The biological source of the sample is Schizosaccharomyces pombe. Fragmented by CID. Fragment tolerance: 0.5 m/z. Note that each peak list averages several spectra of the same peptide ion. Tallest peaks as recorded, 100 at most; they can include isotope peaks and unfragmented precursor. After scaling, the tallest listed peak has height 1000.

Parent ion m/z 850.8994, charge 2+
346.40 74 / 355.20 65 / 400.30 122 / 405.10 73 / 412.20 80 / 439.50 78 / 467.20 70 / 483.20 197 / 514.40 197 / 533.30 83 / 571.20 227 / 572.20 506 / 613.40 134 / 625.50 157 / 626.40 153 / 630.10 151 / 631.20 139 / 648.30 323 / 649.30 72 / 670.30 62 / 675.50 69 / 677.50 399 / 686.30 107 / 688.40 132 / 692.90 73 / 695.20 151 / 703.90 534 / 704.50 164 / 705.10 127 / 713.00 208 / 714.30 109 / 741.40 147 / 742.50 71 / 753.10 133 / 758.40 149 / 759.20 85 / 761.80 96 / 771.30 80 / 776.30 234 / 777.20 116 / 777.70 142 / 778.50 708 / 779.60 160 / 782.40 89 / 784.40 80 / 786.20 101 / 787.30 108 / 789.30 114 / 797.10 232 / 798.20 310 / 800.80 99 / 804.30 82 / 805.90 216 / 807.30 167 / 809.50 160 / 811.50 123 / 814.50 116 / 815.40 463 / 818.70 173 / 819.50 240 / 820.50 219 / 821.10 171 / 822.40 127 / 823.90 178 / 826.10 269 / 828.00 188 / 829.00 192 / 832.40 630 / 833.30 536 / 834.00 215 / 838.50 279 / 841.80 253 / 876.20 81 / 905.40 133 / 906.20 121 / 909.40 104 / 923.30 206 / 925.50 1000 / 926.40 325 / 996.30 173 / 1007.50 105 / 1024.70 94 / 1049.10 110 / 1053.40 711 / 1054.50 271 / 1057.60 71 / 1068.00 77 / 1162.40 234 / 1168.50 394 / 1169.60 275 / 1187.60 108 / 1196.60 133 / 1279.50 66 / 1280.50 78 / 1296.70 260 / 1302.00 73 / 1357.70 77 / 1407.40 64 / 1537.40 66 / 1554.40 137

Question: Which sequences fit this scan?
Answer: FEQQDGAFTYNGPVK (confidence 99%)

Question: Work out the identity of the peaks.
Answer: 400.30 is y4, 514.40 is y5 +N, 677.50 is y6 +Y, 778.50 is y7 +T, 925.50 is y8 +F, 1053.40 is y10 +GA, 1168.50 is y11 +D, 1296.70 is y12 +Q, 713.00 is y13 2+ +Q, 405.10 is b3 +FEQ, 533.30 is b4 +Q, 648.30 is b5 +D, 776.30 is b7 +GA, 923.30 is b8 +F, 1187.60 is b10 +TY, 1279.50 is y12-NH3, 688.40 is b6-NH3, 758.40 is b7-H2O, 905.40 is b8-H2O, 1007.50 is b9-NH3, 841.80 is p-H2O 2+, 649.30 is b5 isotope, 777.20 is b7 isotope, 779.60 is y7 isotope, 926.40 is y8 isotope, 1054.50 is y10 isotope

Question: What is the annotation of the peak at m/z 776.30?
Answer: Ion: b7. m/z: 776.30. Corresponds to the first 7 residues (FEQQDGA), charge 1+.

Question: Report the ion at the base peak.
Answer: Ion: y8. m/z: 925.50. Corresponds to the last 8 residues (FTYNGPVK), charge 1+.

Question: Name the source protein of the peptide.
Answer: SAGA complex subunit Spt20 (spt20, O14174), residues 79 to 93.

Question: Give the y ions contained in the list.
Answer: y4, y5, y6, y7, y8, y10, y11, y12 and y13.